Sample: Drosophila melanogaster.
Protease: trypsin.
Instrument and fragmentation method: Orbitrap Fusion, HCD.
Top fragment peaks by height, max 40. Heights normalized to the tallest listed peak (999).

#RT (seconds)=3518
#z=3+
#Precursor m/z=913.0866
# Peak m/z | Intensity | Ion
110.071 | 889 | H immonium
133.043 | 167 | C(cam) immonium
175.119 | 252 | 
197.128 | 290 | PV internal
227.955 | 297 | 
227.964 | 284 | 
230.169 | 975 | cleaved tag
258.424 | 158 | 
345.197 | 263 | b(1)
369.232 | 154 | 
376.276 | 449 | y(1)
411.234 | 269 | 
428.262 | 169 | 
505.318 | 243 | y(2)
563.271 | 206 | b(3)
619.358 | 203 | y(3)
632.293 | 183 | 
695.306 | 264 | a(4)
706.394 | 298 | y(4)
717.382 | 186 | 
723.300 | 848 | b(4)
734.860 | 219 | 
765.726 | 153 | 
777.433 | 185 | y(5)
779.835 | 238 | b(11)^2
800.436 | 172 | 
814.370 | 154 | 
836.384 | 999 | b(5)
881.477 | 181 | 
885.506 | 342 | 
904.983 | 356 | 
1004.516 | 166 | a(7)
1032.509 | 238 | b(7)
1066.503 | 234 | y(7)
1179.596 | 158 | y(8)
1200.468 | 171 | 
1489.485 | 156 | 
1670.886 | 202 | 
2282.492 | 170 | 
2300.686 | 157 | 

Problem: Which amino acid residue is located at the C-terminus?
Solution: K (lysine).

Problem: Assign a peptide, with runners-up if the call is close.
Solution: [TMT6plex]-DSMC[Carbamidomethyl]LPVC[Carbamidomethyl]HNDLEC[Carbamidomethyl]ASNEK[TMT6plex] (prob. 99%)

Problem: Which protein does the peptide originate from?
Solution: Dumpy, isoform Q (dpy, M9PB30), residues 2960 to 2978.

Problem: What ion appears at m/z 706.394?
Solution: The annotation at m/z 706.394 is y(4), which stands for the last 4 residues (SNEK), charge 1+.

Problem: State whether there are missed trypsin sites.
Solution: There are none.

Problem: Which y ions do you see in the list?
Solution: y1, y2, y3, y4, y5, y7 and y8.